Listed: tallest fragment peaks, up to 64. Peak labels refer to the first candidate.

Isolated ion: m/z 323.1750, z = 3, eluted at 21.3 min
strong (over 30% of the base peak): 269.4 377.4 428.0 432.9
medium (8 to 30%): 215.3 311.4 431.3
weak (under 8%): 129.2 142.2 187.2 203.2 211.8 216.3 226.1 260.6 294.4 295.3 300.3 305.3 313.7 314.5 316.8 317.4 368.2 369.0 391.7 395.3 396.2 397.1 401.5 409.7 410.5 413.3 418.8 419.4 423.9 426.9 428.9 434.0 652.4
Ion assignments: 428.0 (y7++); 269.4 (y4++); 377.4 (y6++); 431.3 (b4); 215.3 (b2); 418.8 (y7-H2O++); 187.2 (a2); 413.3 (b4-H2O); 317.4 (precursor-H2O+++); 211.8 (y3++)
Putative peptide: ITTDDKFK (prob. 0.99)
Modified residues: none
Chemical formula: C43H70N10O15
Cleavages seen: 4 of 7
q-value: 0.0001
Precursor neutral mass: 966.503 Da

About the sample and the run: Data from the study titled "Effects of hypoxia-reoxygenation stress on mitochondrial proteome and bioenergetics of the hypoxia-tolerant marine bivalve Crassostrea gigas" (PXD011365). Species of origin: Magallana gigas. Sample details: material: gill mitochondria; extract: phosphoprotein-enriched mitochondrial proteins. Proteins were proteolysed with trypsin. Acquired with CID fragmentation. Low-resolution MS/MS; allow 0.5 m/z on fragment masses.